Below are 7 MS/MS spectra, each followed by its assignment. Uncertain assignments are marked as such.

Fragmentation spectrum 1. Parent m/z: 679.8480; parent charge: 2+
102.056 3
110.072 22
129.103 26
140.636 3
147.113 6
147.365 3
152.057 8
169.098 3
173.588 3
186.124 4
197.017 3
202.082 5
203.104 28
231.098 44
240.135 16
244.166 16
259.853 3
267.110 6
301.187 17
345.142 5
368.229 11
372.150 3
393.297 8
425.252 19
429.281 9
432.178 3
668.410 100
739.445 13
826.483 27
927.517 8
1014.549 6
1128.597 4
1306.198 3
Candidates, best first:
1. TENSTSAPAAK[+57.0215]PK (prob. 0.75)
2. none of these (prob. 0.25)
Peaks accounted for:
102.056 3 E immonium
110.072 22 unknown
129.103 26 y1-H2O
140.636 3 unknown
147.113 6 y1
147.365 3 unknown
152.057 8 unknown
169.098 3 int. AP
173.588 3 unknown
186.124 4 unknown
197.017 3 unknown
202.082 5 int. NS
203.104 28 a2
231.098 44 b2
240.135 16 int. APA
244.166 16 y2
259.853 3 unknown
267.110 6 unknown
301.187 17 unknown
345.142 5 b3
368.229 11 unknown
372.150 3 unknown
393.297 8 unknown
425.252 19 int. PAAK[+57.0215]
429.281 9 y3
432.178 3 b4
668.410 100 y6
739.445 13 y7
826.483 27 y8
927.517 8 y9
1014.549 6 y10
1128.597 4 y11
1306.198 3 unknown

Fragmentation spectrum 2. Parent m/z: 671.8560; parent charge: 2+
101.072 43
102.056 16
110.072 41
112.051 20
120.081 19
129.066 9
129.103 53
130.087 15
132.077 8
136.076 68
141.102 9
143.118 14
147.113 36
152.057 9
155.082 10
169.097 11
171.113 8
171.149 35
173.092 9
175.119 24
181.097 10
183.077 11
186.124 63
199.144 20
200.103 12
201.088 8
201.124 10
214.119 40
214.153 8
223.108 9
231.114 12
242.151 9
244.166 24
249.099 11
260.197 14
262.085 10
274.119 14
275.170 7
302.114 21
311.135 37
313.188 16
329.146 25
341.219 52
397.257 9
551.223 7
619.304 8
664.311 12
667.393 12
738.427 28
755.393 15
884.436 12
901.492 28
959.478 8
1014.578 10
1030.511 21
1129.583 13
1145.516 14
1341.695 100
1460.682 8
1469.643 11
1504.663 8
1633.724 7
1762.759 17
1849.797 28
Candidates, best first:
1. EAQLYAAQAHLK (prob. 0.90)
Modified residues: none | Bonds covered: 8 of 11
Peaks accounted for:
101.072 43 Q immonium
102.056 16 a1
110.072 41 H immonium
112.051 20 unknown
120.081 19 unknown
129.066 9 unknown
129.103 53 y1-H2O
130.087 15 y1-NH3
132.077 8 unknown
136.076 68 Y immonium
141.102 9 unknown
143.118 14 unknown
147.113 36 y1
152.057 9 unknown
155.082 10 unknown
169.097 11 unknown
171.113 8 unknown
171.149 35 unknown
173.092 9 a2
175.119 24 unknown
181.097 10 unknown
183.077 11 b2-H2O
186.124 63 unknown
199.144 20 unknown
200.103 12 unknown
201.088 8 b2
201.124 10 unknown
214.119 40 unknown
214.153 8 unknown
223.108 9 unknown
231.114 12 unknown
242.151 9 unknown
244.166 24 unknown
249.099 11 unknown
260.197 14 y2
262.085 10 unknown
274.119 14 unknown
275.170 7 unknown
302.114 21 unknown
311.135 37 b3-H2O
313.188 16 int. AQL
329.146 25 b3
341.219 52 unknown
397.257 9 y3
551.223 7 unknown
619.304 8 unknown
664.311 12 unknown
667.393 12 y6
738.427 28 y7
755.393 15 unknown
884.436 12 unknown
901.492 28 y8
959.478 8 unknown
1014.578 10 y9
1030.511 21 unknown
1129.583 13 unknown
1145.516 14 unknown
1341.695 100 unknown
1460.682 8 unknown
1469.643 11 unknown
1504.663 8 unknown
1633.724 7 unknown
1762.759 17 unknown
1849.797 28 unknown

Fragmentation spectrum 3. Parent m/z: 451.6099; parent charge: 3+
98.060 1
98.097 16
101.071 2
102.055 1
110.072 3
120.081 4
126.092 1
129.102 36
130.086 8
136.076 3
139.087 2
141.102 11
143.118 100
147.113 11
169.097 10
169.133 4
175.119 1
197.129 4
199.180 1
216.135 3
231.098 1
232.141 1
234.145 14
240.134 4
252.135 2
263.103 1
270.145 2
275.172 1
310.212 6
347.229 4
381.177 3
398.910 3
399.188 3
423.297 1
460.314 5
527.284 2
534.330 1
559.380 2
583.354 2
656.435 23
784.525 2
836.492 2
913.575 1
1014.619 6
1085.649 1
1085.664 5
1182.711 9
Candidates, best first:
1. [+57.0215]-LPATEKPVLLSK (prob. 0.90)
Modified residues: carbamidomethylation on the N-terminus | Bonds covered: 11 of 11 | From protein: Hypoxia up-regulated protein 1 (Hyou1, Q9JKR6)
Peaks accounted for:
98.060 1 unknown
98.097 16 unknown
101.071 2 unknown
102.055 1 E immonium
110.072 3 unknown
120.081 4 unknown
126.092 1 unknown
129.102 36 y1-H2O
130.086 8 y1-NH3
136.076 3 unknown
139.087 2 unknown
141.102 11 int. PA-CO
143.118 100 a1
147.113 11 y1
169.097 10 int. PA
169.133 4 int. PV-CO
175.119 1 unknown
197.129 4 int. PV
199.180 1 unknown
216.135 3 y2-H2O
231.098 1 int. TE
232.141 1 unknown
234.145 14 y2
240.134 4 unknown
252.135 2 int. PAT-H2O
263.103 1 unknown
270.145 2 int. PAT
275.172 1 unknown
310.212 6 int. PVL
347.229 4 y3
381.177 3 unknown
398.910 3 unknown
399.188 3 int. PATE
423.297 1 int. PVLL
460.314 5 y4
527.284 2 int. PATEK
534.330 1 y10-H2O(2+)
559.380 2 y5
583.354 2 unknown
656.435 23 y6
784.525 2 y7
836.492 2 unknown
913.575 1 y8
1014.619 6 y9
1085.649 1 unknown
1085.664 5 y10
1182.711 9 y11

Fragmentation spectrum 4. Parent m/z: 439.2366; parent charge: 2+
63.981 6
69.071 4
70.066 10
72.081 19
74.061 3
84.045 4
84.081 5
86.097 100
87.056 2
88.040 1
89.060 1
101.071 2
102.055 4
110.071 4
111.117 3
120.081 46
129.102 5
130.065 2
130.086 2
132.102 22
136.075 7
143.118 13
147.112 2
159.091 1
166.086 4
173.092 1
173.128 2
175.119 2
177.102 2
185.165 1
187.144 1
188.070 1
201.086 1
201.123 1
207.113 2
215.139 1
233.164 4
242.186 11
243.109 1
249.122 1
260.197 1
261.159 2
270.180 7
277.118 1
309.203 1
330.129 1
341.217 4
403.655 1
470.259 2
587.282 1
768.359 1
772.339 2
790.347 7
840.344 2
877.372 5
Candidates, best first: not identified

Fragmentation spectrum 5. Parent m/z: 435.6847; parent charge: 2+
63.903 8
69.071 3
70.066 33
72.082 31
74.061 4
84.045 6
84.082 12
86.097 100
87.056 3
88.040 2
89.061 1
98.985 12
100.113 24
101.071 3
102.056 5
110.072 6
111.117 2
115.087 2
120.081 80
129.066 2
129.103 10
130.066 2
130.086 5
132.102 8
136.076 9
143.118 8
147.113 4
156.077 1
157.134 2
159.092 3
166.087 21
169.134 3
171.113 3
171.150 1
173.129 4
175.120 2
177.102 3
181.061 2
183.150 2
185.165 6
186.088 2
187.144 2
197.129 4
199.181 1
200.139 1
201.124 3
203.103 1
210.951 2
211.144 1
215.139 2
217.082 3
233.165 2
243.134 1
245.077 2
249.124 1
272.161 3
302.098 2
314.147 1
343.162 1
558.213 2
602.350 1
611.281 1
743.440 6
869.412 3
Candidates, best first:
1. DEGANAFF (prob. 0.35)
2. none of these (prob. 0.65)
Peaks accounted for:
63.903 8 unknown
69.071 3 unknown
70.066 33 unknown
72.082 31 unknown
74.061 4 unknown
84.045 6 E-H2O immonium
84.082 12 unknown
86.097 100 unknown
87.056 3 N immonium
88.040 2 a1
89.061 1 unknown
98.985 12 unknown
100.113 24 unknown
101.071 3 unknown
102.056 5 E immonium
110.072 6 unknown
111.117 2 unknown
115.087 2 unknown
120.081 80 F immonium
129.066 2 unknown
129.103 10 unknown
130.066 2 unknown
130.086 5 unknown
132.102 8 unknown
136.076 9 unknown
143.118 8 unknown
147.113 4 unknown
156.077 1 unknown
157.134 2 unknown
159.092 3 unknown
166.087 21 y1
169.134 3 unknown
171.113 3 unknown
171.150 1 unknown
173.129 4 unknown
175.120 2 unknown
177.102 3 unknown
181.061 2 unknown
183.150 2 unknown
185.165 6 unknown
186.088 2 unknown
187.144 2 unknown
197.129 4 unknown
199.181 1 unknown
200.139 1 unknown
201.124 3 unknown
203.103 1 unknown
210.951 2 unknown
211.144 1 unknown
215.139 2 unknown
217.082 3 a2
233.165 2 unknown
243.134 1 unknown
245.077 2 b2
249.124 1 unknown
272.161 3 unknown
302.098 2 b3
314.147 1 int. GANA
343.162 1 unknown
558.213 2 b6
602.350 1 unknown
611.281 1 unknown
743.440 6 unknown
869.412 3 unknown

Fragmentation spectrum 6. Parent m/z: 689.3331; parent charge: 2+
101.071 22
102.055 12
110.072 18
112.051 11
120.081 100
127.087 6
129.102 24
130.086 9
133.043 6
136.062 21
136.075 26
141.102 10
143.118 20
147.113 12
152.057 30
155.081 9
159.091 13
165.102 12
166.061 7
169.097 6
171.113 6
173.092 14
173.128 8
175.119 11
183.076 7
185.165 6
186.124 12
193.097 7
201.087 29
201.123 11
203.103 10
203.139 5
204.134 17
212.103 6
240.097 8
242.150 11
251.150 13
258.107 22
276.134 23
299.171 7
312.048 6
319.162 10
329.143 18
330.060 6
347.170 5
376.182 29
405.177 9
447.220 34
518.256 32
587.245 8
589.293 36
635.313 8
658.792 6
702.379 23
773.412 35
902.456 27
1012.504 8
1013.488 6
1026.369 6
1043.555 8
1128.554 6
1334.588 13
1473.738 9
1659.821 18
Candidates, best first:
1. EAFQEALAAAGD[+57.0215]K (prob. 0.75)
2. none of these (prob. 0.25)
Peaks accounted for:
101.071 22 Q immonium
102.055 12 a1
110.072 18 unknown
112.051 11 unknown
120.081 100 F immonium
127.087 6 unknown
129.102 24 y1-H2O
130.086 9 y1-NH3
133.043 6 unknown
136.062 21 unknown
136.075 26 unknown
141.102 10 unknown
143.118 20 unknown
147.113 12 y1
152.057 30 unknown
155.081 9 unknown
159.091 13 unknown
165.102 12 unknown
166.061 7 unknown
169.097 6 unknown
171.113 6 unknown
173.092 14 a2
173.128 8 unknown
175.119 11 unknown
183.076 7 b2-H2O
185.165 6 unknown
186.124 12 unknown
193.097 7 unknown
201.087 29 b2
201.123 11 unknown
203.103 10 unknown
203.139 5 unknown
204.134 17 unknown
212.103 6 unknown
240.097 8 int. QE-H2O
242.150 11 unknown
251.150 13 unknown
258.107 22 int. QE
276.134 23 int. FQ
299.171 7 unknown
312.048 6 unknown
319.162 10 y2
329.143 18 int. QEA
330.060 6 unknown
347.170 5 int. AFQ
376.182 29 y3
405.177 9 int. FQE
447.220 34 y4
518.256 32 y5
587.245 8 b5-H2O
589.293 36 y6
635.313 8 unknown
658.792 6 unknown
702.379 23 y7
773.412 35 y8
902.456 27 y9
1012.504 8 y10-H2O
1013.488 6 y10-NH3
1026.369 6 unknown
1043.555 8 unknown
1128.554 6 unknown
1334.588 13 unknown
1473.738 9 unknown
1659.821 18 unknown

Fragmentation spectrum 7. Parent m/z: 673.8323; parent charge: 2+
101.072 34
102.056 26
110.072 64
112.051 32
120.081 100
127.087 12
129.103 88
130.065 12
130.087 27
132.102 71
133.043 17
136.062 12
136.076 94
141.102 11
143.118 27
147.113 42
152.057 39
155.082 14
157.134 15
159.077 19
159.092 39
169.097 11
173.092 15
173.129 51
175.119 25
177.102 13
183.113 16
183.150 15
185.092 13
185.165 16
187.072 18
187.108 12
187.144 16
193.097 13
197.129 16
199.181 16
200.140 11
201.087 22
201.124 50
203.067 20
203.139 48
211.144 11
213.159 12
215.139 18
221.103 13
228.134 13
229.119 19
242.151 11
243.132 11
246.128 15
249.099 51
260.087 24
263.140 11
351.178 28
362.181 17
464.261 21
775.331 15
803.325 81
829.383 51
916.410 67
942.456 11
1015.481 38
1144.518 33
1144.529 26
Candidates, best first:
1. VNHLYSDLSDAL (prob. 0.99)
Modified residues: none | Bonds covered: 5 of 11 | From protein: Plastin-2 (Lcp1, Q61233) | Termini: one end was not made by the enzyme
Peaks accounted for:
101.072 34 unknown
102.056 26 unknown
110.072 64 H immonium
112.051 32 unknown
120.081 100 unknown
127.087 12 unknown
129.103 88 unknown
130.065 12 unknown
130.087 27 unknown
132.102 71 y1
133.043 17 unknown
136.062 12 unknown
136.076 94 Y immonium
141.102 11 unknown
143.118 27 unknown
147.113 42 unknown
152.057 39 unknown
155.082 14 unknown
157.134 15 unknown
159.077 19 unknown
159.092 39 unknown
169.097 11 unknown
173.092 15 unknown
173.129 51 unknown
175.119 25 unknown
177.102 13 unknown
183.113 16 unknown
183.150 15 unknown
185.092 13 unknown
185.165 16 unknown
187.072 18 unknown
187.108 12 unknown
187.144 16 unknown
193.097 13 unknown
197.129 16 unknown
199.181 16 unknown
200.140 11 unknown
201.087 22 unknown
201.124 50 unknown
203.067 20 unknown
203.139 48 y2
211.144 11 unknown
213.159 12 unknown
215.139 18 unknown
221.103 13 unknown
228.134 13 unknown
229.119 19 unknown
242.151 11 unknown
243.132 11 unknown
246.128 15 unknown
249.099 51 unknown
260.087 24 unknown
263.140 11 unknown
351.178 28 b3
362.181 17 unknown
464.261 21 b4
775.331 15 unknown
803.325 81 unknown
829.383 51 b7
916.410 67 unknown
942.456 11 unknown
1015.481 38 unknown
1144.518 33 unknown
1144.529 26 b10

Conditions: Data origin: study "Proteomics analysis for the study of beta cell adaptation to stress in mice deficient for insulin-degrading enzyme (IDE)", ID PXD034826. Sample species: Mus musculus. The proteins had been digested by trypsin. Data were collected on timsTOF. Multiply charged fragments may be listed at their singly charged m/z, since the data were charge-deconvoluted.